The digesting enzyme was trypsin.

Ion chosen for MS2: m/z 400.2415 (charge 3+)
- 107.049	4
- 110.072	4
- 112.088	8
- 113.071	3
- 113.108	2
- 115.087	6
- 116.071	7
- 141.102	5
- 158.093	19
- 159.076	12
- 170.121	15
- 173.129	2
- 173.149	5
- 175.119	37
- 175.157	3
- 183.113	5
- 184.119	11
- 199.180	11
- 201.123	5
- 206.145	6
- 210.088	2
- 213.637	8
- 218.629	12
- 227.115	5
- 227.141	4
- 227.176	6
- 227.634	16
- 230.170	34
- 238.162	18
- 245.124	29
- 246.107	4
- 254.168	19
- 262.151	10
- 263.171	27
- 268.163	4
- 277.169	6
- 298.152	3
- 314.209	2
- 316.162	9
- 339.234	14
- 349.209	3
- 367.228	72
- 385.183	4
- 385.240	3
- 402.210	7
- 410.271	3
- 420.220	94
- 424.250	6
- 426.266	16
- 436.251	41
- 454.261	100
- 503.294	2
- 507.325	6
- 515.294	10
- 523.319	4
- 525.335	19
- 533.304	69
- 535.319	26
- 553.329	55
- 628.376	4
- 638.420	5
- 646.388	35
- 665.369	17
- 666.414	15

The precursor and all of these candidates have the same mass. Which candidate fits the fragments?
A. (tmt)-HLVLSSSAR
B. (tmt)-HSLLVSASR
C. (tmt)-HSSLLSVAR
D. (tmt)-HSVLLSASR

D fits best. Totals of matched b and y ions: 4 for A, 7 for B, 5 for C and 12 for D.

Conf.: 0.99
Assignments: 454.261 b2, 420.220 y4, 367.228 b1, 533.304 y5, 553.329 b3, 436.251 b2-H2O, 175.119 y1, 646.388 y6, 230.170 tag ion, 245.124 y2-NH3, 535.319 b3-H2O, 158.093 y1-NH3, 525.335 a3, 426.266 a2, 227.634 b2(2+), 666.414 b4, 339.234 a1, 159.076 internal SA, 218.629 b2-H2O(2+), 184.119 b1(2+), 199.180 internal LL-CO, 515.294 y5-H2O, 262.151 y2, 316.162 y3-NH3, 112.088 imm. R-NH3, 402.210 y4-H2O, 227.176 internal LL, 277.169 b3(2+), 638.420 a4, 201.123 internal LS, 183.113 internal LS-H2O, 246.107 internal SAS, 268.163 b3-H2O(2+), 628.376 y6-H2O, 110.072 imm. H, 173.129 internal LS-CO, 314.209 internal LLS